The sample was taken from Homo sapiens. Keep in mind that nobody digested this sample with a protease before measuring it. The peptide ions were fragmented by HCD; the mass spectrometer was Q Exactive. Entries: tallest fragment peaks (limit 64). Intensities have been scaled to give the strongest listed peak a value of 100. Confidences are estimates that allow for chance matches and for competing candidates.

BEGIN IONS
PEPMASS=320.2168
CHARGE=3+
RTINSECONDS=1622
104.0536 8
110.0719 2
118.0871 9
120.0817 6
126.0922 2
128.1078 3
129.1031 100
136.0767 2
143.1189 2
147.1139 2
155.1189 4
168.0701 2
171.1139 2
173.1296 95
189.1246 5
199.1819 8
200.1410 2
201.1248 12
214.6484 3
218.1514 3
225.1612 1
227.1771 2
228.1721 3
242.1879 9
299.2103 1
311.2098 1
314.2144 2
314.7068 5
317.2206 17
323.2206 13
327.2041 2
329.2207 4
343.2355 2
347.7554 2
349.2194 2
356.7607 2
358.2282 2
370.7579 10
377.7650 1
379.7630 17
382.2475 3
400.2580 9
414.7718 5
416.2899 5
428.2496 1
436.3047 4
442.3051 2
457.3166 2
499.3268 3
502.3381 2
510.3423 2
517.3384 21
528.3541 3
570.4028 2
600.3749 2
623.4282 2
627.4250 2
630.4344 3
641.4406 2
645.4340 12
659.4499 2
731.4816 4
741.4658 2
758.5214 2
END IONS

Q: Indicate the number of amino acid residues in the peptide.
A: A total of 9 residues.

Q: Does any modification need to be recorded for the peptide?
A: No.

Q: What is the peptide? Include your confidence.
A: SLLKTVKAV
Reliability: near certain

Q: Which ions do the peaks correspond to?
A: 118.09 y1, 171.11 y2-H2O, 173.13 a2, 189.12 y2, 199.18 int LL-CO, 200.14 int KA, 201.12 b2, 227.18 int LL, 228.17 int VK, 242.19 int LK, 299.21 y3-H2O, 311.21 int KTV-H2O, 314.21 p-H2O³⁺, 314.71 y6-NH3²⁺, 317.22 y3, 323.22 y6²⁺, 329.22 int KTV, 343.24 int LKT, 370.76 y7-H2O²⁺, 379.76 y7²⁺, 400.26 int TVKA, 416.29 y4, 436.30 y8²⁺, 442.31 b4, 457.32 int KTVK, 499.33 y5-H2O, 517.34 y5, 627.43 y6-H2O, 645.43 y6, 758.52 y7